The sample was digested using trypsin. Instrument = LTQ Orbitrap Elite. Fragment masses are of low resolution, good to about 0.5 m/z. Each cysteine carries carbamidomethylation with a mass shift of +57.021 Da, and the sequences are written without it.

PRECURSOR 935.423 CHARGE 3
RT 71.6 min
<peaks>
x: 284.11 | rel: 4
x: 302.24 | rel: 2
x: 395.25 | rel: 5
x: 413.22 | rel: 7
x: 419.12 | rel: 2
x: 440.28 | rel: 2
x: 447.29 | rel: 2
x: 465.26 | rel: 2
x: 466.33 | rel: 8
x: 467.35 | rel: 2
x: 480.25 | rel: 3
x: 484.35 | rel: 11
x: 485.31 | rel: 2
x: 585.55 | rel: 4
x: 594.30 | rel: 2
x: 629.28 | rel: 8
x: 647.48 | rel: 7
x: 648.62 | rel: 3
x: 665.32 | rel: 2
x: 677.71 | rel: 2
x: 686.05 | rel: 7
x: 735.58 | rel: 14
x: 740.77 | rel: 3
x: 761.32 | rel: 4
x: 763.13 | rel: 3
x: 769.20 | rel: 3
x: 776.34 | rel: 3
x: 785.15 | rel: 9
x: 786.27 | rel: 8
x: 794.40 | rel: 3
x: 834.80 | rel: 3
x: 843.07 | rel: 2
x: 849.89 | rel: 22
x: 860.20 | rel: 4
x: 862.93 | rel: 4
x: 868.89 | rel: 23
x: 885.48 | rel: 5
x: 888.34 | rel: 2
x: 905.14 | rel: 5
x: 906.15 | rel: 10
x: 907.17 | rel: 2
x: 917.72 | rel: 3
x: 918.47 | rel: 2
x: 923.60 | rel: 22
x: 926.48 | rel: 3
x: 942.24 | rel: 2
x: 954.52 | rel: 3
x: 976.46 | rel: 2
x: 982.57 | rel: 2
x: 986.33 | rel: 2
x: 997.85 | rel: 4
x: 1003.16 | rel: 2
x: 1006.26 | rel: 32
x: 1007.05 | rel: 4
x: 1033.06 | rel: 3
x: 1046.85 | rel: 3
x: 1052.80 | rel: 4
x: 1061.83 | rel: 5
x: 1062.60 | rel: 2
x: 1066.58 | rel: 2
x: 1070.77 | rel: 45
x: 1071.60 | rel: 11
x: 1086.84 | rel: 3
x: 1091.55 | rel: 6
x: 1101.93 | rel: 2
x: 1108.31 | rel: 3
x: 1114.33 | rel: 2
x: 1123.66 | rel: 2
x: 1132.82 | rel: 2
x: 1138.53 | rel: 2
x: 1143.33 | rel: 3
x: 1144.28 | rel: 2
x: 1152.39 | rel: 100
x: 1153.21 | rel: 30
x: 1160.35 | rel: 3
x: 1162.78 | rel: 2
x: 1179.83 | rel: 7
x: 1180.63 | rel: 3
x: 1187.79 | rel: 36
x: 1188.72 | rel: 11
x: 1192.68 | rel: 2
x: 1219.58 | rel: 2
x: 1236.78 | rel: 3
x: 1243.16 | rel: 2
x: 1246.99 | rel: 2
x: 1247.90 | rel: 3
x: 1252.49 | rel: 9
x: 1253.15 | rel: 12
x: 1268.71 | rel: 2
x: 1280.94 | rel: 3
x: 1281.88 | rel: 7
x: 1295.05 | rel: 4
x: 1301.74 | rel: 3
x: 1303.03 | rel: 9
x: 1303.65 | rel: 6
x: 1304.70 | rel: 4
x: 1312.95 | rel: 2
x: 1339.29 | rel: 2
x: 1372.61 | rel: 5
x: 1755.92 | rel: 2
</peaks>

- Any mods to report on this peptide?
  None.

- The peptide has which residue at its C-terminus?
  Arginine (R).

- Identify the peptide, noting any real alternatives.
  EATEAYEEALEVVNSFHNWGESHR, 0.99

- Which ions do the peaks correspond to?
  - b4-18, 413.22
- b5-18, 484.35
- b5-18 isotope, 485.31
- b6, 665.32
- y12^2+, 735.58
- y13^2+, 785.15
- b7, 794.40
- y14^2+, 849.89
- y22^3+, 868.89
- y7, 885.48
- y15^2+, 906.15
- b8, 923.60
- y17^2+, 1006.26
- y18^2+, 1070.77
- y19^2+, 1152.39
- y20^2+, 1187.79
- b22^2+, 1246.99
- y21^2+, 1252.49
- y22^2+, 1303.03

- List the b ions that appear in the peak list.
  b6, b7, b8 and b22.

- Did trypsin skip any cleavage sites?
  No site was missed.

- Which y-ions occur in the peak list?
  y7, y12, y13, y14, y15, y17, y18, y19, y20, y21 and y22.